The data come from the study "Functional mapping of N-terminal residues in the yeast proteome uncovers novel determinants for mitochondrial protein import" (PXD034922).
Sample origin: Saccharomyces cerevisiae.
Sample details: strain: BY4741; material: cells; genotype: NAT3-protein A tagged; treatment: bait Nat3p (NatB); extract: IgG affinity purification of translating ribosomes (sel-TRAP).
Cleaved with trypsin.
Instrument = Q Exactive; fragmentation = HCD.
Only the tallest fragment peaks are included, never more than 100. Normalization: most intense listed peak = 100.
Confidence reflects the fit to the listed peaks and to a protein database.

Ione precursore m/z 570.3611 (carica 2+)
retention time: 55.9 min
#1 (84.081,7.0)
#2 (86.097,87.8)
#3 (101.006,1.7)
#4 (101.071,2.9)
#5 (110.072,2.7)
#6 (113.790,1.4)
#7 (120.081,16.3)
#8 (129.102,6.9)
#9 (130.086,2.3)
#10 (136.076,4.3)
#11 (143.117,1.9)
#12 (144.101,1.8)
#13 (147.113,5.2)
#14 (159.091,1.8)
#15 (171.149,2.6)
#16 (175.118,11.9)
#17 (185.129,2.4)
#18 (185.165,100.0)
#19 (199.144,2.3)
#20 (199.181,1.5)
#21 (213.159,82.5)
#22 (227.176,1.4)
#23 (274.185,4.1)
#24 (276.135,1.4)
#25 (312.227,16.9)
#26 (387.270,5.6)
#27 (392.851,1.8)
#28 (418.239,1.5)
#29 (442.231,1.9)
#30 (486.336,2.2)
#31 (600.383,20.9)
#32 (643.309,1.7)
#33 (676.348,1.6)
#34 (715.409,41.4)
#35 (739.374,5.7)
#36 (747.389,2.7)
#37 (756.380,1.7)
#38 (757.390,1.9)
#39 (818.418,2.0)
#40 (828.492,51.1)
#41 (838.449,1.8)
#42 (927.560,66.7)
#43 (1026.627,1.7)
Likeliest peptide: LVVLDNVIVR
Chance of being right: 0.99
Molecular formula: C52H94N14O14
Calculated monoisotopic mass: 1138.7074 Da
Precursor error: +0.2 ppm
Share of listed intensity explained: 85%
Cleavages seen: 9 of 9
Protein: mRNA export factor MEX67 (MEX67, Q99257)
Residues: 243-252
Protein's organism: Saccharomyces cerevisiae
Neutral mass: 1138.708 Da
Residues whose order the peaks leave open: none
Identified fragments: 175.118 [y1] | 274.185 [y2] | 387.270 [y3] | 486.336 [y4] | 600.383 [y5] | 715.409 [y6] | 828.492 [y7] | 927.560 [y8] | 1026.627 [y9] | 213.159 [b2] | 312.227 [b3] | 185.165 [a2] | 171.149 [internal VV-CO] | 199.144 [internal VV] | 442.231 [internal VLDN] | 86.097 [immonium L/I]